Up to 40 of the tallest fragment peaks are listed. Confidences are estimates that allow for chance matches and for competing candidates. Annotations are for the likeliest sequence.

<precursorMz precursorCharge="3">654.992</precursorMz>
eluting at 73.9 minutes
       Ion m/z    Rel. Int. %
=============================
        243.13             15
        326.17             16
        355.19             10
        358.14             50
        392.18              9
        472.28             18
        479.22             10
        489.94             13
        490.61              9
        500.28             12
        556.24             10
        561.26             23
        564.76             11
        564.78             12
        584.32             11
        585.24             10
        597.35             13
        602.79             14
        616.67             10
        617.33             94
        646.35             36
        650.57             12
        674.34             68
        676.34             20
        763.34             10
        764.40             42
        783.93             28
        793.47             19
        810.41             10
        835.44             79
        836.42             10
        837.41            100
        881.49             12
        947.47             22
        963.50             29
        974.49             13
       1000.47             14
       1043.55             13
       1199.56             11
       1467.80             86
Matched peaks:
358.14: internal PEM
561.26: b4
564.76: b8 2+
617.33: y5
646.35: a5
674.34: b5
764.40: y6
835.44: y7
837.41: b6
963.50: y8
1000.47: b7
1199.56: b9
Peptide: RPC[+57.0215]FIYYQAFPEMIK
Certainty: 99%
Mods: carbamidomethylation on C3
Molecular formula: C93H135N21O22S2
Share of listed intensity explained: 55%
Bond coverage: 7 of 14
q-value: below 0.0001
Protein match: NADH-quinone oxidoreductase subunit D (nuoD, A5FKI7)
Protein's organism: Flavobacterium johnsoniae
Observed mass: 1961.954 Da

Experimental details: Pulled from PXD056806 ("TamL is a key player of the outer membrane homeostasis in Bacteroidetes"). Biological source: Flavobacterium johnsoniae. Sample details: medium: CYE medium. The peptides result from digestion with trypsin. Spectra were acquired on timsTOF Pro.